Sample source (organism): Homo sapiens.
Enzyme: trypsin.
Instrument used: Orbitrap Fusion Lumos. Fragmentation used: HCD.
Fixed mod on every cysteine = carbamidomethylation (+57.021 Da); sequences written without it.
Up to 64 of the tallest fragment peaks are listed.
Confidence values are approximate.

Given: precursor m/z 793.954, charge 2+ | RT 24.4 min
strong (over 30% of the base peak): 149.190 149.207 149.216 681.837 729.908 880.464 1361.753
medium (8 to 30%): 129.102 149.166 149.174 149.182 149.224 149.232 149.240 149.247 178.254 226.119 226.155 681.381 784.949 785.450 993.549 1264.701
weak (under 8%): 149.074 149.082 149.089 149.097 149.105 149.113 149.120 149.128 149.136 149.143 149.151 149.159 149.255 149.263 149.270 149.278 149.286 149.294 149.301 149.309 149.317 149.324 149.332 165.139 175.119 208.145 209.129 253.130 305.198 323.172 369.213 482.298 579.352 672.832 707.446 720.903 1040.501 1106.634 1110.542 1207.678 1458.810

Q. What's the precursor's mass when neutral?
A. Multiplying (m/z − 1.00728) by 2 gives a neutral mass of 1585.893 Da.

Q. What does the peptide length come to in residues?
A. The peptide has 15 residues.

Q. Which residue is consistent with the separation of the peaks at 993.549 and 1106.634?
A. A residue mass of 113.084, that of leucine or isoleucine (L/I), matches the observed gap of 113.085.

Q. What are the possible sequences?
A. KPPGTLLPSAHAIER [almost certain]

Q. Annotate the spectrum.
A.
- 729.908: y14^2+
- 1361.753: y13
- 880.464: y8
- 785.450: parent-H2O^2+ isotope
- 784.949: parent-H2O^2+
- 993.549: y9
- 226.155: b2
- 681.381: y13^2+
- 1264.701: y12
- 720.903: y14-H2O^2+
- 707.446: b7
- 175.119: y1
- 579.352: internal PPGTLL
- 1106.634: y10
- 208.145: b2-H2O
- 369.213: internal PGTL
- 482.298: internal PGTLL
- 305.198: b3-H2O
- 1458.810: y14
- 1207.678: y11
- 209.129: b2-NH3

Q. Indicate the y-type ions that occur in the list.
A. y1, y8, y9, y10, y11, y12, y13 and y14.

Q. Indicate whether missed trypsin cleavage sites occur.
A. Count: 0.

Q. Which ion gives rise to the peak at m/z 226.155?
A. You are looking at b2 at m/z 226.155, which corresponds to the first 2 residues (KP), charge 1+.